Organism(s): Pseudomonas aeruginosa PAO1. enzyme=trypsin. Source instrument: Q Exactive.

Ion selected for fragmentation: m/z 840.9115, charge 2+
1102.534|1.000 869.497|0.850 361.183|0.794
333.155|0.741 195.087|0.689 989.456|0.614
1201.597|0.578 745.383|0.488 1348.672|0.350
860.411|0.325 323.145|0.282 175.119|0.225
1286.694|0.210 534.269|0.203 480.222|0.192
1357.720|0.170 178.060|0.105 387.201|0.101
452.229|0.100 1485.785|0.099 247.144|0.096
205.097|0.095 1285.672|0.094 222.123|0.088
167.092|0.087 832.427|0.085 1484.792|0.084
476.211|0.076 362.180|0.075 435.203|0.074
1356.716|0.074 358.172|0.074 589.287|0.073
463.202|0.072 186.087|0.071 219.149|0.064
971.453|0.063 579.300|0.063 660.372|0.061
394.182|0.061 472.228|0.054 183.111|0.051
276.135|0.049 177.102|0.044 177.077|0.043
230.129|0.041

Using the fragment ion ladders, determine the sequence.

At charge 2+, a precursor m/z of 840.9115 gives a neutral mass of 1679.808 Da.

y series, C-terminal residue first, counted from water plus a proton (19.018):
y1 175.119: +156.101 = R
y? 361.183: +186.064 = a gap that may be W, or A + D, or E + G (this step gives no order)
y? 476.211: +115.028 = D
y? 589.287: +113.076 = L/I
y? 745.383: +156.096 = a gap that may be R, or G + V (this step gives no order)
y? 860.411: +115.028 = D
y? 989.456: +129.045 = E
y? 1102.534: +113.078 = L/I
y? 1201.597: +99.063 = V
y? 1348.672: +147.075 = F
What remains between the final y ion and the whole peptide (MH+)? 332.14 = a stretch of undetermined residues

From a start of one proton (1.007), the b ions read from the N-terminal end:
b2 205.097: +204.090 = a gap that may be F + G (this step gives no order)
b3 333.155: +128.058 = Q
b4 480.222: +147.067 = F

The steps fix <gap 204.090>QFVLED<gap 156.096>LD<gap 186.064>R, where a mass stands for residues that they leave open. Each L may be isoleucine.

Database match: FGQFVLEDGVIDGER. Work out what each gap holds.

- FG: calculated 204.090, observed 204.090
- GV: calculated 156.090, observed 156.096
- GE: calculated 186.064, observed 186.064
Calculated mass 1679.816 Da; observed 1679.808 Da.

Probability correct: 99%
Explained peaks:
175.119 y1
361.183 y3
476.211 y4
589.287 y5
745.383 y7
860.411 y8
989.456 y9
1102.534 y10
1201.597 y11
1348.672 y12
205.097 b2
333.155 b3
480.222 b4
971.453 y9-H2O
463.202 b4-NH3
177.102 a2
452.229 a4
186.087 internal GQ
219.149 internal FV-CO
247.144 internal FV
276.135 internal QF